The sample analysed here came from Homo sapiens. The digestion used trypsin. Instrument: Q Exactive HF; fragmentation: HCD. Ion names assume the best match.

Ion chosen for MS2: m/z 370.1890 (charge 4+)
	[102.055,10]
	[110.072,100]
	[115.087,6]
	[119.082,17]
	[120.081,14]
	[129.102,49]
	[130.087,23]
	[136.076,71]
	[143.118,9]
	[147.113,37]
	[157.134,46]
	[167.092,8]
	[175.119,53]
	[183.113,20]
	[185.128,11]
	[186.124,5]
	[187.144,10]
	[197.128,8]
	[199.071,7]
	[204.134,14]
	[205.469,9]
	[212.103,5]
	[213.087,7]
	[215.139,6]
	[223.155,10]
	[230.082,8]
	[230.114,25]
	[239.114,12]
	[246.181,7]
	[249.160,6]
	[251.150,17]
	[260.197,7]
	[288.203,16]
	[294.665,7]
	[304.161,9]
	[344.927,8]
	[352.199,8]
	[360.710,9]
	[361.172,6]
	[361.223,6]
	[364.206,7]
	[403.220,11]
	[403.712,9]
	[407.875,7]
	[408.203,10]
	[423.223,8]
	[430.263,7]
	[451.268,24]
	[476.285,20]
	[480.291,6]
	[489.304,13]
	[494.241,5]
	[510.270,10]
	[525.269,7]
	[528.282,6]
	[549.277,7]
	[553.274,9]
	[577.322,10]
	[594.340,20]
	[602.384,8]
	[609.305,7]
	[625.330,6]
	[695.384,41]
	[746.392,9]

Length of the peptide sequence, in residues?
12 residues in total.

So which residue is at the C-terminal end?
That is arginine (R).

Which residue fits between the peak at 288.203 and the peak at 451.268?
Observed 163.065, residue mass 163.063, matched to tyrosine (Y).

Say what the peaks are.
175.119 y1, 288.203 y2, 451.268 y3, 294.665 y4^2, 746.392 y6, 344.927 y11^4, 239.114 b2, 110.072 immonium H, 136.076 immonium Y

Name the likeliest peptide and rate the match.
THQLDHSAHYLR
How sure: 99%
Alternatives: n/a